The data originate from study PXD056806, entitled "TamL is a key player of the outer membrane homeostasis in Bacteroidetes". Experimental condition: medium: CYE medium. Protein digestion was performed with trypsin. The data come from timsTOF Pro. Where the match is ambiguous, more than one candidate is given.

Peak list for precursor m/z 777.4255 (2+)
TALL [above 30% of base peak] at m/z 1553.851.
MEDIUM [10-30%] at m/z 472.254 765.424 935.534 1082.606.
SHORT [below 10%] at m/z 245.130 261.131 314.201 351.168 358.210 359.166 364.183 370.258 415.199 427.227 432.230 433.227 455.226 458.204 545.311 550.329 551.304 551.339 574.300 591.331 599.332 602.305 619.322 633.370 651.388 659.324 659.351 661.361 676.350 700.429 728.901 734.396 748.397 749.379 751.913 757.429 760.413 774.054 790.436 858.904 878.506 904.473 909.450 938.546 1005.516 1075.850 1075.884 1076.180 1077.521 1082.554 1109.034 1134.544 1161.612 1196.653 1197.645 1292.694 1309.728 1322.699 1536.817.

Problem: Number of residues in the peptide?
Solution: Residues: 13.

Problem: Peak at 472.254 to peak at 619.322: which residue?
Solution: A residue mass of 147.068, that of phenylalanine (F), matches the observed gap of 147.068.

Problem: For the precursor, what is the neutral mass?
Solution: 1552.836 Da, i.e. (m/z − 1.00728) × 2.

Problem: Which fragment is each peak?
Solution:
| m/z | ion |
|---|---|
| 1553.851 | parent |
| 935.534 | y8 |
| 472.254 | b4 |
| 1082.606 | y9 |
| 765.424 | y6 |
| 878.506 | y7 |
| 619.322 | b5 |
| 651.388 | y5 |
| 358.210 | b3 |
| 659.324 | b6-NH3 |
| 602.305 | b5-NH3 |
| 1196.653 | y10 |
| 245.130 | b2 |
| 1309.728 | y11 |
| 550.329 | y4 |
| 591.331 | a5 |
| 748.397 | y6-NH3 |
| 633.370 | y5-H2O |
| 676.350 | b6 |
| 728.901 | y12++ |
| 455.226 | b4-NH3 |
| 1292.694 | y11-NH3 |

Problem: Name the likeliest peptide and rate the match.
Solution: PFLNFGINTYVIR (confidence 99%)

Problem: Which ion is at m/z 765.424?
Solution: The signal at m/z 765.424 corresponds to y6, namely the last 6 residues (NTYVIR), charge 1+.

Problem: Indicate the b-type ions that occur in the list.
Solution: b2, b3, b4, b5 and b6.

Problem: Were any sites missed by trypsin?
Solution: No missed cleavages.

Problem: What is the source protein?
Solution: Starch-binding associating with outer membrane (SAMN05444388_101373, A0A1M5GES7), residues 398 to 410.